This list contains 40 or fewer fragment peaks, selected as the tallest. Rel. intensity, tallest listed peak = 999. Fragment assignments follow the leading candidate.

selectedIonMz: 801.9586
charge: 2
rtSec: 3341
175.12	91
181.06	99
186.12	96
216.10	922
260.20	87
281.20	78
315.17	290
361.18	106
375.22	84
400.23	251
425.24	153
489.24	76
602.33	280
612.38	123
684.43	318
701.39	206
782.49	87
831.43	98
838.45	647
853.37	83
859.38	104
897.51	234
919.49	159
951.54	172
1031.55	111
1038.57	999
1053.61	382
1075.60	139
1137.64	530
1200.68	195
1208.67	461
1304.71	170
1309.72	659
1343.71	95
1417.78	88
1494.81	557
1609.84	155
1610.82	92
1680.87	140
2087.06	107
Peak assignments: 260.20 -> y2 | 375.22 -> y3 | 684.43 -> y6 | 1075.60 -> y9 | 602.33 -> y10^2+ | 1304.71 -> y11 | 1417.78 -> y12 | 186.12 -> b2 | 919.49 -> b8 | 1343.71 -> b12 | 281.20 -> b3-H2O
Candidate: GKLTQDYLPLVDIK
Confidence: 99%
Modified residues: none; Chemical formula: C74H123N17O22; Intensity explained: 16%; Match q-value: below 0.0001; Measured neutral mass: 1601.903 Da
Likely co-fragmented peptide: SQVFSTAADGQTAVSIHVLQGER, charge 3, m/z 801.07; its peaks: 175.12 -> y1 | 216.10 -> b2 | 315.17 -> b3 | 361.18 -> y3 | 489.24 -> y4 | 701.39 -> y6 | 838.45 -> y7 | 951.54 -> y8 | 1038.57 -> y9 | 1137.64 -> y10 | 1208.67 -> y11 | 1309.72 -> y12 | 1494.81 -> y14 | 1609.84 -> y15 | 1680.87 -> y16 | 2087.06 -> y20

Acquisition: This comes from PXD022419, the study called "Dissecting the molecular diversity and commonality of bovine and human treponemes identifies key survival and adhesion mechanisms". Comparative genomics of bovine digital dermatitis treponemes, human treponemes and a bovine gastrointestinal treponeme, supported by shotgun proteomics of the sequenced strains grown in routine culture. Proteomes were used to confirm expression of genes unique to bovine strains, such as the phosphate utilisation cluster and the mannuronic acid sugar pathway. Experimental condition: organism: Treponema phagedenis; material: cell pellet. Proteolysis was carried out with trypsin. Spectra were acquired on Q Exactive.